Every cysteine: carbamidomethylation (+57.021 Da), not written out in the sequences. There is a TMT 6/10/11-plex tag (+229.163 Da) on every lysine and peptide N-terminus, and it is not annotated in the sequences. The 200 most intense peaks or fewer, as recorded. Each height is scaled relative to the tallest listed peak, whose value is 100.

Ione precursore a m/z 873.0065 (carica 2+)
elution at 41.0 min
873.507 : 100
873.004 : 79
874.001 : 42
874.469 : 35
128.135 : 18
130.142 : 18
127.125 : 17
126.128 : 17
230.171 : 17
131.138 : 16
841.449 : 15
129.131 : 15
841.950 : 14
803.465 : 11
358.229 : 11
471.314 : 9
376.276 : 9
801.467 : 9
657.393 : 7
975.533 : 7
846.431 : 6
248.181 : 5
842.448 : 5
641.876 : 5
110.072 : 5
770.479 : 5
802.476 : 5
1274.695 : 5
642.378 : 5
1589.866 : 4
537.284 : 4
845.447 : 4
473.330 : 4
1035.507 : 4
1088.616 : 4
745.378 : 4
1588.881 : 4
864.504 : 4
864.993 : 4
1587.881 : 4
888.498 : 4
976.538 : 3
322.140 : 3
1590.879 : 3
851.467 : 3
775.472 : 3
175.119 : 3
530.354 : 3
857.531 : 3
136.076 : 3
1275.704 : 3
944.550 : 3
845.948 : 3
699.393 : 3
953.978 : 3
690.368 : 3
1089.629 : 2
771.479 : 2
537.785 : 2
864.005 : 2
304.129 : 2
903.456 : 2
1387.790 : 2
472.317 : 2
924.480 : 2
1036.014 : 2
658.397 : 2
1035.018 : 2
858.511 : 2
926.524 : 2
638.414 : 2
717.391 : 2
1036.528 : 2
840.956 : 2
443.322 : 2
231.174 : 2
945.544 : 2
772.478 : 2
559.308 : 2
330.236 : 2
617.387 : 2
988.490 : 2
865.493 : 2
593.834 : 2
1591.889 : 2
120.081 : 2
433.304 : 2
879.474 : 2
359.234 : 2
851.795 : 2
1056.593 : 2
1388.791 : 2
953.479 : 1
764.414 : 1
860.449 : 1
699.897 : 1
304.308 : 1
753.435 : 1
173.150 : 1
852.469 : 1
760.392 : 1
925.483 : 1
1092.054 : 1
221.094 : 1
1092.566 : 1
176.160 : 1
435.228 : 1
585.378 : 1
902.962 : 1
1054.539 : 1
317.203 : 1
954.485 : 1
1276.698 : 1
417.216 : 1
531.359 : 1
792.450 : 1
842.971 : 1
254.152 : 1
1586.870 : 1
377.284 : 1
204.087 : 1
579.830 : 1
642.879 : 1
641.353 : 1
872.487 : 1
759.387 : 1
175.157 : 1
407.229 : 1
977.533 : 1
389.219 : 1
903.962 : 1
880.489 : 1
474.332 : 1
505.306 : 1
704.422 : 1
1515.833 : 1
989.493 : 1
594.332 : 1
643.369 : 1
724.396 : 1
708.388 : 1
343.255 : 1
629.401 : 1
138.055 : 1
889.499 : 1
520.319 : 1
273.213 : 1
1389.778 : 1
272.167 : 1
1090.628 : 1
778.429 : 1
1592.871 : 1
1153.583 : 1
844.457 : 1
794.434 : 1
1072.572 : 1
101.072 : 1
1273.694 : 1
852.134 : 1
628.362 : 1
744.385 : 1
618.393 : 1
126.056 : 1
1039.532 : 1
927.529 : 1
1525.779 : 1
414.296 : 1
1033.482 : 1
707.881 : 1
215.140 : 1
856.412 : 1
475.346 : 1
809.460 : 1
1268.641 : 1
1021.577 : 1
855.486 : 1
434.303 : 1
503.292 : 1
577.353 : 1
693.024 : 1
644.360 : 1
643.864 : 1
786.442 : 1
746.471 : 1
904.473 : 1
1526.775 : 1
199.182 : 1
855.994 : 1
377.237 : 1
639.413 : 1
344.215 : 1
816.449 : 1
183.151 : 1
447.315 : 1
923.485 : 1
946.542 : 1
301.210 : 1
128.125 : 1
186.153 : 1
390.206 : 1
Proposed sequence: QIWLSSPSSGPK
Match confidence: confident
PTMs: only the fixed ones | Elemental formula: C74[13C]8H131N17[15N]2O22 | Calculated mass: 1743.9925 Da | Error: +3.4 ppm | Intensity explained: 60% | Bonds covered: 11 of 11 | Source protein: Frataxin, mitochondrial (Fxn, M0RAK4) | Position in protein: 151-162 | Organism: Rattus norvegicus | Order not fixed by the main ion series: none
What each peak is: 101.072 (immonium Q) | 126.128 (tag reporter) | 127.125 (tag reporter) | 128.125 (tag reporter) | 128.135 (tag reporter) | 129.131 (tag reporter) | 130.142 (tag reporter) | 131.138 (tag reporter) | 230.171 (tag ion) | 231.174 (tag ion isotope) | 330.236 (a1) | 358.229 (b1) | 359.234 (b1 isotope) | 376.276 (y1) | 443.322 (a2) | 471.314 (b2) | 472.317 (b2 isotope) | 473.330 (y2) | 474.332 (y2 isotope) | 530.354 (y3) | 531.359 (y3 isotope) | 617.387 (y4) | 618.393 (y4 isotope) | 629.401 (a3) | 657.393 (b3) | 658.397 (b3 isotope) | 704.422 (y5) | 770.479 (b4) | 771.479 (b4 isotope) | 772.478 (b4 2nd isotope) | 801.467 (y6) | 802.476 (y6 isotope) | 864.005 (p-H2O++) | 864.504 (p-H2O++ isotope) | 873.004 (p++) | 873.507 (p++ isotope) | 874.001 (p++ 2nd isotope) | 888.498 (y7) | 889.499 (y7 isotope) | 926.524 (b6-H2O) | 927.529 (b6-H2O isotope) | 944.550 (b6) | 975.533 (y8) | 976.538 (y8 isotope) | 1088.616 (y9) | 1274.695 (y10) | 1275.704 (y10 isotope) | 1276.698 (y10 2nd isotope) | 1387.790 (y11) | 1388.791 (y11 isotope)

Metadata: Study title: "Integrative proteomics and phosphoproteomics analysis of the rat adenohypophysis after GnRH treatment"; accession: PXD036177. The sample was taken from Rattus norvegicus. The sample: material: adenohypophysis; multiplexed conditions: negative control and GnRH (gonadorelin) treated. The digestion used trypsin. MS instrument: Q Exactive HF | fragmentation: HCD.